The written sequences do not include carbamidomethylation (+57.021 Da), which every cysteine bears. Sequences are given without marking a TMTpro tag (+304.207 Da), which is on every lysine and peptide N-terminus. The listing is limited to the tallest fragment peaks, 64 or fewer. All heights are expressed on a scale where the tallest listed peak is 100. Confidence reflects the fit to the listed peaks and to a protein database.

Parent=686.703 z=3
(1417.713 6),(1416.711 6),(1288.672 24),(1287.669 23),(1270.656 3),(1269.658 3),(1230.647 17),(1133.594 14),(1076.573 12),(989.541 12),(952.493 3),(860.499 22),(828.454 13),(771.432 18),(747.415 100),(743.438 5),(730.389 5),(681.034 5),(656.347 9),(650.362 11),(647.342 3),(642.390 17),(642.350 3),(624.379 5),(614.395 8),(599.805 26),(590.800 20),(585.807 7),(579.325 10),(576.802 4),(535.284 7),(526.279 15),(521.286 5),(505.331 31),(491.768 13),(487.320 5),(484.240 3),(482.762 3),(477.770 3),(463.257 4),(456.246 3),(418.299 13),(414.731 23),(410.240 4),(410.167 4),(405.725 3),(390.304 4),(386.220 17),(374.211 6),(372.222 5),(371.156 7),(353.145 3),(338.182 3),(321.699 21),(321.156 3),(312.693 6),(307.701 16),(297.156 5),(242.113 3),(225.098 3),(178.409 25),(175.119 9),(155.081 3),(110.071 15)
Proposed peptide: LSHEGPGSELPAGALYR
Confidence in the match: 99%
Alternatives: -
Theoretical neutral mass: 2057.0866 Da; Share of listed intensity explained: 88%; Bonds covered: 14 of 16; Protein match: Dynactin subunit 1 (DCTN1, Q14203); Position in protein: 1134-1150; Species: Homo sapiens; Precursor neutral mass: 2057.087 Da
Assignments: 110.071 = immonium H, 155.081 = int GP, 175.119 = y1+, 225.098 = int SH, 242.113 = int PGS, 297.156 = int PAGA, 312.693 = b3-H2O++, 321.156 = y2-NH3+, 321.699 = b3++, 338.182 = y2+, 371.156 = int PGSE, 374.211 = y7++, 386.220 = b4++, 390.304 = a1+, 405.725 = b5-H2O++, 410.240 = int PAGAL, 414.731 = b5++, 418.299 = b1+, 463.257 = b6++, 482.762 = b7-H2O++, 484.240 = int PGSEL, 487.320 = b2-H2O+, 491.768 = b7++, 505.331 = b2+, 526.279 = b8-H2O++, 535.284 = b8++, 579.325 = y5+, 590.800 = b9-H2O++, 599.805 = b9++, 614.395 = a3+, 624.379 = b3-H2O+, 642.390 = b3+, 647.342 = b10-H2O++, 650.362 = y6+, 656.347 = b10++, 681.034 = precursor-NH3+++, 730.389 = y7-NH3+, 743.438 = a4+, 747.415 = y7+, 771.432 = b4+, 828.454 = b5+, 860.499 = y8+, 989.541 = y9+, 1076.573 = y10+, 1133.594 = y11+, 1230.647 = y12+, 1269.658 = y13-H2O+, 1270.656 = y13-H2O+ iso1, 1287.669 = y13+, 1288.672 = y13+ iso1, 1416.711 = y14+, 1417.713 = y14+ iso1

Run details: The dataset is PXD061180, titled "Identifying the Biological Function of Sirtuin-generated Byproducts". The sample under study is from Homo sapiens. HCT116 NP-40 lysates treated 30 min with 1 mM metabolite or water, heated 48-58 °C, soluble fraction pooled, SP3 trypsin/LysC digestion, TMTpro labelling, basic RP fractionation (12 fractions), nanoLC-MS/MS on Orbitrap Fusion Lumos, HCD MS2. The sample: strain: HCT116; material: cell lysate; extract: soluble fraction after 48-58 °C heat gradient; multiplexed treatments: water control, O-acetyl-ADP-ribose, ADP-ribose, nicotinamide, NAD, AMP (1 mM each). The proteins underwent trypsin digestion. The fragmentation method was HCD, and the measurements were made on Orbitrap Fusion Lumos.